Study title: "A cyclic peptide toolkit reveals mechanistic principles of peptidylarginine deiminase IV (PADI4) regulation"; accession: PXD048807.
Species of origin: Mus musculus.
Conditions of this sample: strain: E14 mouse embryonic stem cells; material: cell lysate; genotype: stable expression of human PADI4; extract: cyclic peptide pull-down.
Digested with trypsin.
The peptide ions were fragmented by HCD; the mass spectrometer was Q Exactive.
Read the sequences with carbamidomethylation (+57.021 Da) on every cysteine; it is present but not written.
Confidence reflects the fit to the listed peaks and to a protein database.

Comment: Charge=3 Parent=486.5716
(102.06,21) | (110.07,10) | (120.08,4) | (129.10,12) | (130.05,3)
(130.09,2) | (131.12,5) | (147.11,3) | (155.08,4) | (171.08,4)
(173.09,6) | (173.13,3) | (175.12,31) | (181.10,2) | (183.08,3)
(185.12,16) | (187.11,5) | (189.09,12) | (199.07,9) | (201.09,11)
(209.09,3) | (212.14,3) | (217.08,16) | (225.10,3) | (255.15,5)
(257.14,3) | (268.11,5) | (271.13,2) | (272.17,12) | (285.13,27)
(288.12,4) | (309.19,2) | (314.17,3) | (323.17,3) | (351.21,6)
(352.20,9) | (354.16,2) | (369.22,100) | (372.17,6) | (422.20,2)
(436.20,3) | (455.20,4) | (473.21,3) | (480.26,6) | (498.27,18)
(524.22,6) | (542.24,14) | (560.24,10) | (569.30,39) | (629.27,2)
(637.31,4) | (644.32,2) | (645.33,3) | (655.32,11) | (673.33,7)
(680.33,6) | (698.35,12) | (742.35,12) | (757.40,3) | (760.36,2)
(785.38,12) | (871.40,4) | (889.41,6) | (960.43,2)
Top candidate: FHSTSISEAEPPR [near certain, 99%]
Elemental formula: C63H96N18O22 | Precursor error: -1.2 ppm | Intensity explained: 86% | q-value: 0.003 | Taxon: Mus musculus | Neutral mass: 1456.693 Da | Peptide ends: one end was not made by the enzyme
Fragment assignments: 102.06 is immonium E | 110.07 is immonium H | 120.08 is immonium F | 171.08 is int(ST-H2O) | 173.09 is int(EA-CO) | 175.12 is y1 | 183.08 is int(EA-H2O) | 185.12 is y3^2+ | 189.09 is int(ST) | 199.07 is int(SE-H2O) | 201.09 is int(EA) | 217.08 is int(SE) | 225.10 is int(HS) | 255.15 is y2-NH3 | 257.14 is a2 | 272.17 is y2 | 285.13 is b2 | 288.12 is int(SEA) | 351.21 is y3-H2O | 352.20 is y3-NH3 | 354.16 is b3-H2O | 369.22 is y3 | 372.17 is b3 | 436.20 is b8-H2O^2+ | 455.20 is b4-H2O | 473.21 is b4 | 480.26 is y4-H2O | 498.27 is y4 | 542.24 is b5-H2O | 560.24 is b5 | 569.30 is y5 | 645.33 is a6 | 655.32 is b6-H2O | 673.33 is b6 | 680.33 is y6-H2O | 698.35 is y6 | 742.35 is b7-H2O | 760.36 is b7 | 785.38 is y7 | 871.40 is b8-H2O | 889.41 is b8 | 960.43 is b9